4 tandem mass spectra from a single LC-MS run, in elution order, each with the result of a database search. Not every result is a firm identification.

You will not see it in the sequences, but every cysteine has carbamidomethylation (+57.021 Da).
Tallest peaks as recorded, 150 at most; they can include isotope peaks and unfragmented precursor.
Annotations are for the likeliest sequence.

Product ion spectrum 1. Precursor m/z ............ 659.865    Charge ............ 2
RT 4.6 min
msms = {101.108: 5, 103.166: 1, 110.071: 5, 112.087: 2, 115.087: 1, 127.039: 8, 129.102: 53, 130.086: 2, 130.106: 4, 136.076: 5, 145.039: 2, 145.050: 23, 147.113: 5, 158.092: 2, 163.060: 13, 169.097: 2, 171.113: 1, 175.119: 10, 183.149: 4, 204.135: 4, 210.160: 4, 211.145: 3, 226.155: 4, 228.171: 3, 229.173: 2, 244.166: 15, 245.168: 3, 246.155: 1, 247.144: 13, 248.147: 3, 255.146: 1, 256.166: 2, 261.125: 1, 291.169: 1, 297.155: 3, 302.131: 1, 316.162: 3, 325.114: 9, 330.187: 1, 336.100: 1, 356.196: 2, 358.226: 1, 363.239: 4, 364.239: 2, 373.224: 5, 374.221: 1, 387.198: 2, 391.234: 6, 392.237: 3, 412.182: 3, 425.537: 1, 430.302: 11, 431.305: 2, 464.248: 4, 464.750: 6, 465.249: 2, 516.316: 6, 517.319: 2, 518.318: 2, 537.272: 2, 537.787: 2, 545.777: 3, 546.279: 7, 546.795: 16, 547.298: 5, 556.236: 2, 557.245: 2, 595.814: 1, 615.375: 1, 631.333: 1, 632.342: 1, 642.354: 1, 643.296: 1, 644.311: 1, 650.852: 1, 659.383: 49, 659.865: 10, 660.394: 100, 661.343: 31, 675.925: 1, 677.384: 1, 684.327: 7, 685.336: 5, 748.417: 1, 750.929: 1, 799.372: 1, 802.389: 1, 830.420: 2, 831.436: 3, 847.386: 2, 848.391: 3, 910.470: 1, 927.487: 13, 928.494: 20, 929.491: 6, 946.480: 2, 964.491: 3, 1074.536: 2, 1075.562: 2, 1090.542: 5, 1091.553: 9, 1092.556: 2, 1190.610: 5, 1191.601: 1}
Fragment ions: y1 = 147.11; y2 = 244.17; y5 = 516.32; y6 = 631.33; y8 = 830.42; y9 = 927.49; y9^2+ = 464.25; y10 = 1090.54; y10^2+ = 545.78; b2 = 228.17; b3 = 391.23; b9 = 946.48; b10 = 1074.54; b10^2+ = 537.79; y1-H2O = 129.10; y1-NH3 = 130.09; y2-H2O = 226.16; y9-NH3 = 910.47; y10-NH3^2+ = 537.27; b2-H2O = 210.16; b2-NH3 = 211.15; b3-H2O = 373.22; a1 = 101.11; a3 = 363.24; precursor-NH3^2+ = 650.85; int(PAQ) = 297.16; int(PAQD) = 412.18; int(PAQDGS) = 556.24; Imm-Y = 136.08; y1-H2O iso1 = 130.11; y2 iso1 = 245.17; a3 iso1 = 364.24; b3 iso1 = 392.24; y9^2+ iso1 = 464.75; y9^2+ iso2 = 465.25; y5 iso1 = 517.32; y5 iso2 = 518.32; y10^2+ iso1 = 546.28; int(PAQDGS) iso1 = 557.25; y6 iso1 = 632.34; y9 iso1 = 928.49; y9 iso2 = 929.49; y10 iso1 = 1091.55; y10 iso2 = 1092.56
Best hit: KVYPAQDGSKPK with an M+1 precursor [secure]
Protein's organism: Chlamydomonas reinhardtii
Precursor neutral mass: 1317.715 Da (M+1 peak)

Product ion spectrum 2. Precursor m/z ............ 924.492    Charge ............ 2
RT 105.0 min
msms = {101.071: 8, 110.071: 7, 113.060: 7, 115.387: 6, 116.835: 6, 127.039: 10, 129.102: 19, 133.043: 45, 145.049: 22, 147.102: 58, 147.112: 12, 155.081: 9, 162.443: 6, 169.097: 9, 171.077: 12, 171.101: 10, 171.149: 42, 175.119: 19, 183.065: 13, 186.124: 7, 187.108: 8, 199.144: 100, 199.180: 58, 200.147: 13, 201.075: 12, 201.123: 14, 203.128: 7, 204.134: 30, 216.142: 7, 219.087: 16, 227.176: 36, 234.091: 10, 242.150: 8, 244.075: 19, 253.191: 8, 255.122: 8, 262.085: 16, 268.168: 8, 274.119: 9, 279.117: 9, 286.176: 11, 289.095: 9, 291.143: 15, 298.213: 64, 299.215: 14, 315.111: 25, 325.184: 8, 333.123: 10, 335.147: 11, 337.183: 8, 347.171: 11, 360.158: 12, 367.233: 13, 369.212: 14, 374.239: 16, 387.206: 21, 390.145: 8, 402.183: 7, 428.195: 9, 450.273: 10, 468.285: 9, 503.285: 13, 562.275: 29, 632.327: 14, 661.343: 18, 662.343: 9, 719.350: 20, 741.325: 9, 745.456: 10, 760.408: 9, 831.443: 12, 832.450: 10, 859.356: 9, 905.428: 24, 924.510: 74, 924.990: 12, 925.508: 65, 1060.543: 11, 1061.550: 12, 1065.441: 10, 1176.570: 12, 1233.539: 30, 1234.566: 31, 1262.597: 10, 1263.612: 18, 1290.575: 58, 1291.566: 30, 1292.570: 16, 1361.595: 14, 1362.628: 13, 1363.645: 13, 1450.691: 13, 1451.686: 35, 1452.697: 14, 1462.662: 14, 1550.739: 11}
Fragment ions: y1 = 175.12; y2 = 335.15; y4 = 562.28; y5 = 661.34; y6 = 760.41; y7 = 831.44; y9 = 1060.54; y11 = 1262.60; y13 = 1450.69; b2 = 199.14; b3 = 298.21; a2 = 171.15; int(VVS) = 286.18; Imm-Q = 101.07; Imm-C(cam) = 133.04; b2 iso1 = 200.15; b3 iso1 = 299.22; y5 iso1 = 662.34; y7 iso1 = 832.45; y9 iso1 = 1061.55; y11 iso1 = 1263.61; y13 iso1 = 1451.69; y13 iso2 = 1452.70
Best hit: VVVVSTSDTQAVVNICR with an M+1 precursor [favoured] or VVVVSTSDTQ(deam)AVVNICR [outside chance]
A deamidated peptide is hard to tell from a heavier isotope of the unmodified one.
Precursor neutral mass: 1846.969 Da (M+1 peak)

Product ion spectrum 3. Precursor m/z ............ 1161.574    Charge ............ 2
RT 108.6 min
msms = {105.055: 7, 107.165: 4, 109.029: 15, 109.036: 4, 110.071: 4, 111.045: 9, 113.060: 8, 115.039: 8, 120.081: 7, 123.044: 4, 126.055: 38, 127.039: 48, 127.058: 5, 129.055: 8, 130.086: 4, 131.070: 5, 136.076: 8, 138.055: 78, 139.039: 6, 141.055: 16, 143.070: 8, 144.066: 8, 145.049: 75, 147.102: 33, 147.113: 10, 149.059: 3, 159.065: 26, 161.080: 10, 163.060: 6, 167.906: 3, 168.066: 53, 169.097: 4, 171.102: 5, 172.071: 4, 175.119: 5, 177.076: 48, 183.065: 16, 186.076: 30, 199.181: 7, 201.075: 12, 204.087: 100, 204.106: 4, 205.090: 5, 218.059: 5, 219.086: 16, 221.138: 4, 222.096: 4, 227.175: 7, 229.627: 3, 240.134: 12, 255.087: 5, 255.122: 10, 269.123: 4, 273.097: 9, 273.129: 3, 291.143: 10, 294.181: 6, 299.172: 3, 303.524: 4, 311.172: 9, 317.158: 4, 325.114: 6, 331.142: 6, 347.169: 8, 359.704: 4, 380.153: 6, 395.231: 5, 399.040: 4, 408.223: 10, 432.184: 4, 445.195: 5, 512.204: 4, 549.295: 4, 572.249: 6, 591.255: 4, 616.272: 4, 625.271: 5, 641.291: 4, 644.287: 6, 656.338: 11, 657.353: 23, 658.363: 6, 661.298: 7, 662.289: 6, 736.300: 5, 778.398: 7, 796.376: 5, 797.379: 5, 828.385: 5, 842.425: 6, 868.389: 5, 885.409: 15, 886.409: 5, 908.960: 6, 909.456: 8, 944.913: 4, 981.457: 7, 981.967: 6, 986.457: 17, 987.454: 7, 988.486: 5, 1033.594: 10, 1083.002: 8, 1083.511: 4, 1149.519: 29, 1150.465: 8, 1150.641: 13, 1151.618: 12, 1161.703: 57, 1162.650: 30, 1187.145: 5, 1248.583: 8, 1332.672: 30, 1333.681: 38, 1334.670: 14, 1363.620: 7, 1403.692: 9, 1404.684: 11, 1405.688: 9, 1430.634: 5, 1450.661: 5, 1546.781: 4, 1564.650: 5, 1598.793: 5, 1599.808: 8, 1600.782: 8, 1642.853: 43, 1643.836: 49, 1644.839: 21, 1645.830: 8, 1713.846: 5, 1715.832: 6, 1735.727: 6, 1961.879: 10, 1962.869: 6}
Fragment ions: y1 = 175.12; y5 = 549.30; y8 = 778.40; y14 = 1332.67; y15 = 1403.69; y18 = 1642.85; y19 = 1713.85; b5-H2O = 432.18; b8-H2O = 661.30; Imm-F = 120.08; y14 iso1 = 1333.68; y15 iso1 = 1404.68; y15 iso2 = 1405.69
Best hit: GASFSSAAPAAAPEASAVSAASSSLR with an M+1 precursor [uncertain]
Precursor neutral mass: 2321.133 Da (M+1 peak)

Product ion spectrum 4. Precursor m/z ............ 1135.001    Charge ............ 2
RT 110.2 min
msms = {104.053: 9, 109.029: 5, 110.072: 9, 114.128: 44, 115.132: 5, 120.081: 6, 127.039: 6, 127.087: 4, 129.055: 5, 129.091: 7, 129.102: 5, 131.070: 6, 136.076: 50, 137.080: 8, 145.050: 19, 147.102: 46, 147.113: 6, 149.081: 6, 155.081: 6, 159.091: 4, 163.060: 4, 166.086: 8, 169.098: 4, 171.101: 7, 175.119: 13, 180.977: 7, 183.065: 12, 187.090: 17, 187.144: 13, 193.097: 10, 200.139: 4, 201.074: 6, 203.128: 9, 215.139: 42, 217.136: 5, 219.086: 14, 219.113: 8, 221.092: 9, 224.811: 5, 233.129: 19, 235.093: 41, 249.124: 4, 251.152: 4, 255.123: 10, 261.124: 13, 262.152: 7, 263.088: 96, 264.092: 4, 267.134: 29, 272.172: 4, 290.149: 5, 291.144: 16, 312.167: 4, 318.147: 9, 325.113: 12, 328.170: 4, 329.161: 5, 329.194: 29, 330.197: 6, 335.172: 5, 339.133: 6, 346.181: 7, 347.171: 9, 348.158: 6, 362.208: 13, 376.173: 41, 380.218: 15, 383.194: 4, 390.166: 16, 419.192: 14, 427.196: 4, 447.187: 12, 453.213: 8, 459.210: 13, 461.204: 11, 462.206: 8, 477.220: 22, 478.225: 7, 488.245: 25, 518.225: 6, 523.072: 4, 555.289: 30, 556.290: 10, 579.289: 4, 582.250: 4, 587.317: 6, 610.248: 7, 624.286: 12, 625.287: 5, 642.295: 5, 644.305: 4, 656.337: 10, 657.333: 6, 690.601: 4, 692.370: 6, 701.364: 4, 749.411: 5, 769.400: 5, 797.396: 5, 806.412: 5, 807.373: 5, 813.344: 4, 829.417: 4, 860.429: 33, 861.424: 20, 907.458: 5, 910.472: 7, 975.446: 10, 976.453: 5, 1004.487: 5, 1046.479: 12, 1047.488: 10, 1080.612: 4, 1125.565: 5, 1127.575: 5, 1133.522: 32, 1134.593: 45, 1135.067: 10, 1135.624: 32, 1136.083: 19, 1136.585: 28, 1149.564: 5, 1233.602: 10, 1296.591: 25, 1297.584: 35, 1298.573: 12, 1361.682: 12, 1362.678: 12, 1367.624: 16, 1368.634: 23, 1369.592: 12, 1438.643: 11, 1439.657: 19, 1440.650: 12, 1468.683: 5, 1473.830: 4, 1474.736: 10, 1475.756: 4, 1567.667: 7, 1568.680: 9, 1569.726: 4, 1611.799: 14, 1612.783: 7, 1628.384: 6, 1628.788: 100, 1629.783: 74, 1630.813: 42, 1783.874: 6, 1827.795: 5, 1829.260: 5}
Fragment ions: y1 = 175.12; y2 = 272.17; y3 = 329.19; y5 = 555.29; y6 = 656.34; y8 = 860.43; y9 = 975.45; y10 = 1046.48; y12 = 1296.59; y13 = 1367.62; b2 = 221.09; y3-NH3 = 312.17; a2 = 193.10; Imm-F = 120.08; Imm-Y = 136.08; Imm-Y iso1 = 137.08; y3 iso1 = 330.20; y5 iso1 = 556.29; y9 iso1 = 976.45; y10 iso1 = 1047.49; y12 iso1 = 1297.58; y13 iso1 = 1368.63
Best hit: GYYGPYEAAYSADGFTPEGPR with an M+1 precursor [secure]
Protein's organism: Chlamydomonas reinhardtii
Precursor neutral mass: 2267.987 Da (M+1 peak)

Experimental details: Material from Chlamydomonas reinhardtii was analysed. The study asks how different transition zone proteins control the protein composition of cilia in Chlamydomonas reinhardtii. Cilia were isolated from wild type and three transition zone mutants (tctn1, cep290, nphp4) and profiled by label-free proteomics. Conditions of this sample: strain: 21gr (CC-1690, mt+); genotype: wild type; material: cilia. enzyme=trypsin. Mass spectrometer: Q Exactive HF. Fragmentation method: HCD.